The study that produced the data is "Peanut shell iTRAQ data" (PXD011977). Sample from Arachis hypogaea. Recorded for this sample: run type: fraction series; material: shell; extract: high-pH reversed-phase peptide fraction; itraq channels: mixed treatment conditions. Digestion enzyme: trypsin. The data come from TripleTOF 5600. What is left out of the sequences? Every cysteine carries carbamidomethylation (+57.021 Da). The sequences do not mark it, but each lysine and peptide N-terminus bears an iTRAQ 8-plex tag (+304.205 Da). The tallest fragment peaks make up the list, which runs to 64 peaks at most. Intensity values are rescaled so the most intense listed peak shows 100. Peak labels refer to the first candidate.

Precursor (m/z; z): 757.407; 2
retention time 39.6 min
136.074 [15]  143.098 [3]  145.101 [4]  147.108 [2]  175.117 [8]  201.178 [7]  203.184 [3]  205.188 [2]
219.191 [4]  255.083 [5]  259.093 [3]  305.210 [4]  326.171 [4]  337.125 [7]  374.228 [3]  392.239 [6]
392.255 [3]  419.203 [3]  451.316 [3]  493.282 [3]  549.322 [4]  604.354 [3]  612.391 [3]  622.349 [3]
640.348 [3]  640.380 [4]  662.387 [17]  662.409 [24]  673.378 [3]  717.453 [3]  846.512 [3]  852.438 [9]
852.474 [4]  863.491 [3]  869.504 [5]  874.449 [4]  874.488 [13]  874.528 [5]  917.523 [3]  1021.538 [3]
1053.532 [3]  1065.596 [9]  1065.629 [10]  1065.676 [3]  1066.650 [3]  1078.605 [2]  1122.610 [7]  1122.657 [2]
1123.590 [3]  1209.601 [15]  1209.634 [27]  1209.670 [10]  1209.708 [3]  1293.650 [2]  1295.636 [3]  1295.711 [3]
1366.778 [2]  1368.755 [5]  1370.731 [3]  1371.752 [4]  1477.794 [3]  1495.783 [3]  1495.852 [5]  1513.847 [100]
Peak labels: {"175.117": "y1 +R", "549.322": "y4 +LNF", "662.409": "y5 +L", "874.488": "y7 +PD", "1021.538": "y8 +F", "1122.610": "y9 +T", "392.239": "b1 +S", "640.348": "b3 +TF", "852.438": "b5 +PD", "1078.605": "b7 +LL", "419.203": "y3-NH3", "622.349": "b3-H2O", "305.210": "cleaved tag"}
Leading candidate: STFPDLLNFR
Probability correct: 50%
Competing matches: STFPDLINFR [50%]
The I/L forms fit the peaks equally well.